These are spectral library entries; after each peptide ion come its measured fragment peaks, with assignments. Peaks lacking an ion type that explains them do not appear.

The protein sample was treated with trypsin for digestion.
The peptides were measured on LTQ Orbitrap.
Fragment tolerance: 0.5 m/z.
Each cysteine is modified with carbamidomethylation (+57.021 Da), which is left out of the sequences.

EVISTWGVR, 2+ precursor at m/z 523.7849
* 175.09  14 "y_1"
* 201.12  3 "a_2"
* 229.18  5 "b_2"
* 274.33  7 "y_2"
* 324.16  11 "b_3-H2O"
* 331.39  36 "y_3"
* 342.36  4 "b_3"
* 409.91  26 "y_7++"
* 411.20  10 "b_4-H2O"
* 512.51  8 "b_5-H2O"
* 514.89  100 "p-H2O++"
* 517.36  53 "y_4"
* 518.42  7 "y_4 isotope"
* 618.46  20 "y_5"
* 687.48  2 "y_6-H2O"
* 705.56  62 "y_6"
* 716.51  5 "b_6"
* 818.52  27 "y_7"
* 854.40  33 "b_8-H2O"
* 872.45  6 "b_8"
How sure: secure

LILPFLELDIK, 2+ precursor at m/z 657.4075
* 199.20  5 "a_2"
* 227.09  11 "b_2"
* 260.22  3 "y_2"
* 340.35  11 "b_3"
* 488.04  9 "y_8++"
* 544.54  36 "y_9++"
* 584.66  2 "b_5"
* 617.46  3 "y_5"
* 648.11  9 "p-H2O++"
* 697.64  4 "b_6"
* 877.72  2 "y_7"
* 939.75  3 "b_8"
* 974.64  100 "y_8"
* 1054.76  10 "b_9"
* 1087.65  45 "y_9"
* 1167.75  4 "b_10"
How sure: secure

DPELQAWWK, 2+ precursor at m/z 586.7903
* 195.07  3 "b_2-H2O"
* 213.14  10 "b_2"
* 324.24  4 "b_3-H2O"
* 333.33  54 "y_2"
* 342.08  39 "b_3"
* 359.73  2 "y_5++"
* 427.37  10 "a_4"
* 437.30  9 "b_4-H2O"
* 455.26  46 "b_4"
* 519.34  43 "y_3"
* 520.35  2 "y_3 isotope"
* 529.38  23 "y_8++"
* 565.25  5 "b_5-H2O"
* 572.35  5 "y_4-H2O"
* 578.15  41 "p-H2O++"
* 590.34  3 "y_4"
* 654.41  40 "b_6"
* 700.48  3 "y_5-H2O"
* 701.49  6 "y_5-NH3"
* 718.43  100 "y_5"
* 719.46  3 "y_5 isotope"
* 831.70  43 "y_6"
* 832.61  2 "y_6 isotope"
* 840.48  58 "b_7"
* 841.46  2 "b_7 isotope"
* 942.49  10 "y_7-H2O"
* 960.64  24 "y_7"
* 1026.60  42 "b_8"
How sure: probable
Competing matches: DPEIQAWWK - outside chance

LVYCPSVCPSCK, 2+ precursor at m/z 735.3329
* 213.23  2 "b_2"
* 307.24  6 "y_2"
* 491.35  20 "y_4"
* 536.20  20 "b_4"
* 547.93  19 "y_9++"
* 629.34  85 "y_10++"
* 651.36  29 "y_5"
* 652.56  4 "y_5 isotope"
* 726.10  37 "p-H2O++"
* 750.47  4 "y_6"
* 819.48  17 "b_7"
* 837.33  2 "y_7"
* 934.49  100 "y_8"
* 935.43  12 "y_8 isotope"
* 979.51  20 "b_8"
* 980.50  3 "b_8 isotope"
* 1094.50  27 "y_9"
* 1095.50  5 "y_9 isotope"
* 1257.50  11 "y_10"
* 1258.47  5 "y_10 isotope"
* 1323.64  4 "b_11"
How sure: secure

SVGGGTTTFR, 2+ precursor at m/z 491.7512
* 159.05  12 "a_2"
* 175.07  8 "y_1"
* 187.04  14 "b_2"
* 322.16  2 "y_2"
* 389.78  8 "y_8-H2O++"
* 399.03  11 "y_8++"
* 423.31  4 "y_3"
* 459.36  3 "b_6"
* 482.90  73 "p-H2O++"
* 524.41  8 "y_4"
* 625.38  4 "y_5"
* 682.52  4 "y_6"
* 739.51  5 "y_7"
* 778.60  5 "y_8-H2O"
* 796.44  100 "y_8"
* 797.53  13 "y_8 isotope"
How sure: secure

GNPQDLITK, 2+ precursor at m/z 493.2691
* 172.00  4 "b_2"
* 248.11  3 "y_2"
* 269.02  3 "b_3"
* 407.84  100 "y_7++"
* 484.67  35 "p-H2O++"
* 738.36  2 "b_7"
* 739.42  1 "b_7 isotope"
* 814.62  22 "y_7"
* 815.72  1 "y_7 isotope"
How sure: secure